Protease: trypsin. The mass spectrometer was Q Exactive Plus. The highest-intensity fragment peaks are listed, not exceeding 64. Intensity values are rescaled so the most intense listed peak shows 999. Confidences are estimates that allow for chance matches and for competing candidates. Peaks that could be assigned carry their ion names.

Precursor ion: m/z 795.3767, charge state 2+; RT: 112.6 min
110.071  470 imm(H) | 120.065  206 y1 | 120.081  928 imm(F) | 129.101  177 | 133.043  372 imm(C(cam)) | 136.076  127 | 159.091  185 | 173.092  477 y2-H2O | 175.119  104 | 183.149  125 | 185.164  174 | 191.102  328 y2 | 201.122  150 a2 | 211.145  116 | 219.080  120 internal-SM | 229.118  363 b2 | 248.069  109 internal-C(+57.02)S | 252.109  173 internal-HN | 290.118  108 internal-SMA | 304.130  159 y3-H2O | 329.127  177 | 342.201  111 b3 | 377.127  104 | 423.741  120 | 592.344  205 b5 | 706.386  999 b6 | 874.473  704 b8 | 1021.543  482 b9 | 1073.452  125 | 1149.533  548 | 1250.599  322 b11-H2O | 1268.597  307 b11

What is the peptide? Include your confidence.
#1 VELLHNPAFC(+57.02)SMAT (99%)

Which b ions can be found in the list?
b2, b3, b5, b6, b8, b9 and b11.

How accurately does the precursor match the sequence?
The m/z should be 795.3762 in theory, so the error is +0.7 ppm.

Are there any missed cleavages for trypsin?
No, none.

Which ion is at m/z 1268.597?
That peak, m/z 1268.597, is b11: the first 11 residues (VELLHNPAFCS), charge 1+.